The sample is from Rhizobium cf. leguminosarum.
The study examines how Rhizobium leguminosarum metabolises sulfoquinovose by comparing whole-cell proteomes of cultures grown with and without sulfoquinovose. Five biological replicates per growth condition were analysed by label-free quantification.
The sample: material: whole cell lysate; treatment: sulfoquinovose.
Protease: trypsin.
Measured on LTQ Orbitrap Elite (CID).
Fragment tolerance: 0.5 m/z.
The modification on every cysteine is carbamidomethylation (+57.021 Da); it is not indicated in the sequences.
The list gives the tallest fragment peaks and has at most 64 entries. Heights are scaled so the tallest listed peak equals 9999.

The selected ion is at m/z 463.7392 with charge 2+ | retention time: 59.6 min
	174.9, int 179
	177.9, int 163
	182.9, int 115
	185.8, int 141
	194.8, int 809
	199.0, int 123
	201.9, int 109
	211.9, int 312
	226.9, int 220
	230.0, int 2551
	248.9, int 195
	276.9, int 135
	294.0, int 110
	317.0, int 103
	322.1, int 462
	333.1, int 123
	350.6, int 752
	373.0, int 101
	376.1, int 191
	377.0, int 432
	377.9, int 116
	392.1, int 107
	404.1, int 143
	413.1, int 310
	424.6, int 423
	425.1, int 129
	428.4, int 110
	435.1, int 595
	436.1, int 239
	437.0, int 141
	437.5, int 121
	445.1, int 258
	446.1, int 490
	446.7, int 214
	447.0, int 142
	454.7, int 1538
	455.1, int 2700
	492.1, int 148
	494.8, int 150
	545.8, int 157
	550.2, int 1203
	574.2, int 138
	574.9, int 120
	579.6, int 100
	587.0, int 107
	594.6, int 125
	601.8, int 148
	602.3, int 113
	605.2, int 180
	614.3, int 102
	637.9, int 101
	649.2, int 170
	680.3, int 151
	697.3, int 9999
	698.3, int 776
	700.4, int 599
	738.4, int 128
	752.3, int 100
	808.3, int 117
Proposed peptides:
1) TQFDIFR (99%)
Theoretical neutral mass: 925.4658 Da
Backbone bonds with an ion: 5 of 6
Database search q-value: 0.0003
Precursor neutral mass: 925.464 Da
Order taken from the database: F6-R7
Assigned peaks:
	174.9, int 179 "?"
	177.9, int 163 "?"
	182.9, int 115 "?"
	185.8, int 141 "?"
	194.8, int 809 "?"
	199.0, int 123 "?"
	201.9, int 109 "?"
	211.9, int 312 "b2-H2O"
	226.9, int 220 "?"
	230.0, int 2551 "b2"
	248.9, int 195 "?"
	276.9, int 135 "?"
	294.0, int 110 "?"
	317.0, int 103 "?"
	322.1, int 462 "y2"
	333.1, int 123 "?"
	350.6, int 752 "?"
	373.0, int 101 "?"
	376.1, int 191 "?"
	377.0, int 432 "b3"
	377.9, int 116 "b3 isotope"
	392.1, int 107 "?"
	404.1, int 143 "?"
	413.1, int 310 "y6++"
	424.6, int 423 "?"
	425.1, int 129 "?"
	428.4, int 110 "?"
	435.1, int 595 "y3"
	436.1, int 239 "y3 isotope"
	437.0, int 141 "?"
	437.5, int 121 "?"
	445.1, int 258 "?"
	446.1, int 490 "?"
	446.7, int 214 "?"
	447.0, int 142 "?"
	454.7, int 1538 "prec-H2O++"
	455.1, int 2700 "?"
	492.1, int 148 "?"
	494.8, int 150 "?"
	545.8, int 157 "?"
	550.2, int 1203 "y4"
	574.2, int 138 "?"
	574.9, int 120 "?"
	579.6, int 100 "?"
	587.0, int 107 "?"
	594.6, int 125 "?"
	601.8, int 148 "?"
	602.3, int 113 "?"
	605.2, int 180 "?"
	614.3, int 102 "?"
	637.9, int 101 "?"
	649.2, int 170 "?"
	680.3, int 151 "?"
	697.3, int 9999 "y5"
	698.3, int 776 "y5 isotope"
	700.4, int 599 "?"
	738.4, int 128 "?"
	752.3, int 100 "?"
	808.3, int 117 "?"